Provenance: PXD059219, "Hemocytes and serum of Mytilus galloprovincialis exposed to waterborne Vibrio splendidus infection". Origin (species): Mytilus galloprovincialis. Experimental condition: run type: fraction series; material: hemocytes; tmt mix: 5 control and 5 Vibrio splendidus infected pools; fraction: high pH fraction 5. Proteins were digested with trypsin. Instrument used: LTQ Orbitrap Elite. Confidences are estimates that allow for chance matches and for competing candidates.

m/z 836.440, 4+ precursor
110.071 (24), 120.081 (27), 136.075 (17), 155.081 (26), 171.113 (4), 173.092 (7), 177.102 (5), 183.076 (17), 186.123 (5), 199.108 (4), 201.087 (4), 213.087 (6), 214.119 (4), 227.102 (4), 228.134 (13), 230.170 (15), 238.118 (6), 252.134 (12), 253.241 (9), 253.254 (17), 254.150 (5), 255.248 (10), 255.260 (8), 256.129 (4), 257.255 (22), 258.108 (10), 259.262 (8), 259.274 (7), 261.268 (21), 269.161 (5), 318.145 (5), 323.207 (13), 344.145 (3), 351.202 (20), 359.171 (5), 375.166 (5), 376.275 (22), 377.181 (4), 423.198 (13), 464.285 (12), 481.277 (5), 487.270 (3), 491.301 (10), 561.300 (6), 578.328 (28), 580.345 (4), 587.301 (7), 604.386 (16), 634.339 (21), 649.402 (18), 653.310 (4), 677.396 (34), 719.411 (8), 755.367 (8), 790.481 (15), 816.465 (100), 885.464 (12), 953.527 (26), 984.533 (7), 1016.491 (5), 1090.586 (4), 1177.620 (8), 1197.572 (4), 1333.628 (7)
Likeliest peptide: EAGFPPGVLNVIPGYGPTAGSAISHHPDIDK(tmt)
Assignment confidence: high
Calculated mass: 3341.7247 Da
Matched intensity: 63%
Cleavages seen: 11 of 30
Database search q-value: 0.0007
Measured neutral mass: 3341.731 Da
Residues whose order the peaks leave open: E1-A2, F4-V8, L9-I23
Fragment annotation:
110.071: imm H
120.081: imm F
136.075: imm Y
155.081: int PG
171.113: int PT-CO
173.092: a2
183.076: b2-H2O
186.123: int NV-CO
199.108: int PT
201.087: b2
213.087: int PD
214.119: int NV
228.134: int LN
230.170: whole tag
238.118: int GPT-H2O
252.134: int PPG
254.150: int PGV
256.129: int GPT
258.108: b3
318.145: int PGY
344.145: int DID
351.202: y4-H2O^2+
375.166: int PGYG
376.275: y1
464.285: int PPGVL
481.277: int PGVLN
491.301: y2
578.328: int PPGVLN
580.345: int PGVLNV
604.386: y3
719.411: y4
755.367: b8
816.465: y5
953.527: y6
1090.586: y7
1177.620: y8